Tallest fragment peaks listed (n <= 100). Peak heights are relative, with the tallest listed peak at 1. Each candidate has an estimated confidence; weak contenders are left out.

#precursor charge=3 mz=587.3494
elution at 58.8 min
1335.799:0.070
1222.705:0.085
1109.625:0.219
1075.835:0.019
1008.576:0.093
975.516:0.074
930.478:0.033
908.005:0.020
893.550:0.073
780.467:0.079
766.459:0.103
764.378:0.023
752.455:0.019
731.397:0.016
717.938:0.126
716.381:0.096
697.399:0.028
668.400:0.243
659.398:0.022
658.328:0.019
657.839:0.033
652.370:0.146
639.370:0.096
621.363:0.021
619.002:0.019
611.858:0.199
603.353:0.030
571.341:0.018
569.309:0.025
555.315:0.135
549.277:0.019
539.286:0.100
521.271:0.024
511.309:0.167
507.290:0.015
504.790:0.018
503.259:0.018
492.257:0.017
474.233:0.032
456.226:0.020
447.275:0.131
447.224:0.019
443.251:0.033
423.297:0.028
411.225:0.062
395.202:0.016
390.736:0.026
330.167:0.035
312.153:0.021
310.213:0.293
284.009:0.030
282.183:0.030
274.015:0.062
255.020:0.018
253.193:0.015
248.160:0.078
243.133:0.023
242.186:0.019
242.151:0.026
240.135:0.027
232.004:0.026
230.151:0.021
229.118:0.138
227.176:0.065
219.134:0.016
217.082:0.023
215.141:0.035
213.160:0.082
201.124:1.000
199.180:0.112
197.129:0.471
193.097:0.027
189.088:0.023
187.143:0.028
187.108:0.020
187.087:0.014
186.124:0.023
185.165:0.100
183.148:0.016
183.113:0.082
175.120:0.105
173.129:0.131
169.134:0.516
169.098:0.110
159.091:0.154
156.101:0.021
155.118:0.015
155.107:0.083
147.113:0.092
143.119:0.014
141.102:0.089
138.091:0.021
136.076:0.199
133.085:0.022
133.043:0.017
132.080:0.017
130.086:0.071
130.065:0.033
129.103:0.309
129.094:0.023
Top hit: DLPVLLTDLKIQYTK (99%)
Modifications: none
Mass error: +7.5 ppm
Share of listed intensity explained: 76%
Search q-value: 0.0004
Measured neutral mass: 1759.026 Da
Specificity: one end was not made by the enzyme
Residues whose order the peaks leave open: D1-L2
Peak labels: 147.113 -> y1; 248.160 -> y2; 411.225 -> y3; 539.286 -> y4; 652.370 -> y5; 780.467 -> y6; 390.736 -> y6²⁺; 893.550 -> y7; 447.275 -> y7²⁺; 1008.576 -> y8; 504.790 -> y8²⁺; 1109.625 -> y9; 555.315 -> y9²⁺; 1222.705 -> y10; 611.858 -> y10²⁺; 1335.799 -> y11; 668.400 -> y11²⁺; 717.938 -> y12²⁺; 766.459 -> y13²⁺; 511.309 -> y13³⁺; 229.118 -> b2; 752.455 -> b7; 129.103 -> y1-H2O; 130.086 -> y1-NH3; 230.151 -> y2-H2O; 521.271 -> y4-H2O; 603.353 -> y10-NH3²⁺; 659.398 -> y11-H2O²⁺; 201.124 -> a2; 169.134 -> internal PV-CO; 185.165 -> internal VL-CO; 187.143 -> internal LT-CO; 189.088 -> internal TD-CO; 197.129 -> internal PV; 199.180 -> internal LL-CO; 213.160 -> internal VL; 215.141 -> internal LT; 217.082 -> internal TD; 227.176 -> internal LL; 242.151 -> internal IQ; 242.186 -> internal LK; 310.213 -> internal LPV; 330.167 -> internal LTD; 423.297 -> internal LPVL; 443.251 -> internal LLTD; 639.370 -> internal PVLLTD; 136.076 -> imm. Y

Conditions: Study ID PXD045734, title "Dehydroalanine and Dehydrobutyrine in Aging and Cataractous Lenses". Taxonomy: Homo sapiens. Conditions of this sample: material: lens fiber cells; extract: urea-insoluble fraction; lens region: outer nucleus. Protease used: trypsin. Spectra from Q Exactive, fragmentation method HCD.